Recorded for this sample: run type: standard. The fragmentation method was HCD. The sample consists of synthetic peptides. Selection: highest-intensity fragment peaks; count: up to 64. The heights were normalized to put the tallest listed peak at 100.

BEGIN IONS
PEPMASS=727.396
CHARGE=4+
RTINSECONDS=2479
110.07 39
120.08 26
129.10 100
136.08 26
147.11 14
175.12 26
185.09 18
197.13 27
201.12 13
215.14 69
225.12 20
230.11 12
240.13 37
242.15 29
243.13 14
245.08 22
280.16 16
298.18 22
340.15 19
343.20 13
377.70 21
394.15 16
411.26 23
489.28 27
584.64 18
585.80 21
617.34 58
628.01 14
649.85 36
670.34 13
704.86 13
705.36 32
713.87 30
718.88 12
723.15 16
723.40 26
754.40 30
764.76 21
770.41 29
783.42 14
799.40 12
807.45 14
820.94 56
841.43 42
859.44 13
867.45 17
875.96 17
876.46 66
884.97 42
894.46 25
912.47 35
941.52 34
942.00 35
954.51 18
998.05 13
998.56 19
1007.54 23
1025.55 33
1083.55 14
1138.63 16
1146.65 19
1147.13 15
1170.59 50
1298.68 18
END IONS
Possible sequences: {"ELDEKPSILIQTLQKSELSHQNSLR": "almost certain"}
Modifications: none; Molecular formula: C125H212N36O43; Share of listed intensity explained: 77%; Neutral mass: 2905.555 Da; Stretches of unproven order: E1-L2, D3-E4, P6-I8, N22-L24
Peak identities: 215.14 is a2, 876.46 is y15-NH3++, 617.34 is y5, 820.94 is y14++, 1170.59 is y10, 841.43 is y7, 884.97 is y15++, 110.07 is H immonium, 649.85 is y11++, 912.47 is b8, 941.52 is y16++, 1025.55 is b9, 705.36 is y12-NH3++, 713.87 is y12++, 754.40 is y6, 242.15 is IQ internal, 770.41 is y13++, 489.28 is y4, 723.40 is p-NH3++++ isotope, 175.12 is y1, 894.46 is b8-H2O, 1007.54 is b9-H2O, 411.26 is PSIL internal, 298.18 is PSI internal, 245.08 is DE internal, 377.70 is y6++, 585.80 is y10++, 764.76 is y20+++, 225.12 is b2-H2O, 998.56 is y17++ isotope, 1146.65 is y20++, 340.15 is b3-H2O, 954.51 is y8, 1298.68 is y11, 185.09 is PS internal, 875.96 is y15-H2O++, 723.15 is p-NH3++++, 280.16 is PSI-H2O internal, 1138.63 is b10, 807.45 is y21+++, 1083.55 is y9, 243.13 is b2, 628.01 is y16+++, 998.05 is y17++, 343.20 is IQT internal, 704.86 is y12-H2O++, 201.12 is SI internal, 230.11 is QT internal